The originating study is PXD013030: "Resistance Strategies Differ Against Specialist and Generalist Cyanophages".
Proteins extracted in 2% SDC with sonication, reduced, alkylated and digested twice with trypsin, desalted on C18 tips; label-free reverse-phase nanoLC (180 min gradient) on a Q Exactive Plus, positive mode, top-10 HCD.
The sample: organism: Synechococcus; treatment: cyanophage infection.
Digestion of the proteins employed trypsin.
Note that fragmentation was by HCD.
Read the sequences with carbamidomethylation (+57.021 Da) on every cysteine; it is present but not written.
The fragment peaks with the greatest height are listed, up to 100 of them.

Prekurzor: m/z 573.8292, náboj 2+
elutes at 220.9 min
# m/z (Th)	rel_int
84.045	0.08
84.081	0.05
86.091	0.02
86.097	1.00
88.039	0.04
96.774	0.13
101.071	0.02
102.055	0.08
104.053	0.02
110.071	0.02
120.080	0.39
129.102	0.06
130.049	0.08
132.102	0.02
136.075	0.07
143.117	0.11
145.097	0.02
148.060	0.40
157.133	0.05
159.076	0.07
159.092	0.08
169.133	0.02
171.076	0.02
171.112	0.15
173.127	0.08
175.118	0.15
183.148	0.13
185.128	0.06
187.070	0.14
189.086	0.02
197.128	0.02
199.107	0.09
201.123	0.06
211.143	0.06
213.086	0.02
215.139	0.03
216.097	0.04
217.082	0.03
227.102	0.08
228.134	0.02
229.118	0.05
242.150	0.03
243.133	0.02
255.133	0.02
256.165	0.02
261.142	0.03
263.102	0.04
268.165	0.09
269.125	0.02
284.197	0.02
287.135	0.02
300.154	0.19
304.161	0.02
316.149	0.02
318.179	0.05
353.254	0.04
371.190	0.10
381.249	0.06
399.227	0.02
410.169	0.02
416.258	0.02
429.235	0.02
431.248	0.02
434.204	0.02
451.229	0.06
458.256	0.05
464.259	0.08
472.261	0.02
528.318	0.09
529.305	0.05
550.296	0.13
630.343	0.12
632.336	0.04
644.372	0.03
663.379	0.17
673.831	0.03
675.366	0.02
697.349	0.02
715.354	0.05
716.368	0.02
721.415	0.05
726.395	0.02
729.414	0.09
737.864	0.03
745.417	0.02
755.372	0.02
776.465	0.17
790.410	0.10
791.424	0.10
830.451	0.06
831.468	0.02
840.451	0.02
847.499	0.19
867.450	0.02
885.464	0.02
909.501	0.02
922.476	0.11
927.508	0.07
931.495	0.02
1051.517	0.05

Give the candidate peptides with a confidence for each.
DALALLVFER [firm, 99%]

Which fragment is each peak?
175.118: y(1) +R
304.161: y(2) +E
451.229: y(3) +F
550.296: y(4) +V
663.379: y(5) +L
776.465: y(6) +L
847.499: y(7) +A
187.070: b(2) +DA
300.154: b(3) +L
371.190: b(4) +A
287.135: y(2)-NH3
434.204: y(3)-NH3
88.039: a(1)
159.076: a(2)
256.165: ALA internal
84.045: Imm-E-H2O
86.097: Imm-L/I
102.055: Imm-E
120.080: Imm-F

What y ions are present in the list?
y1, y2, y3, y4, y5, y6 and y7.

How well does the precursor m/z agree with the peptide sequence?
Taking 573.8295 as the calculated m/z, the error equals -0.5 ppm.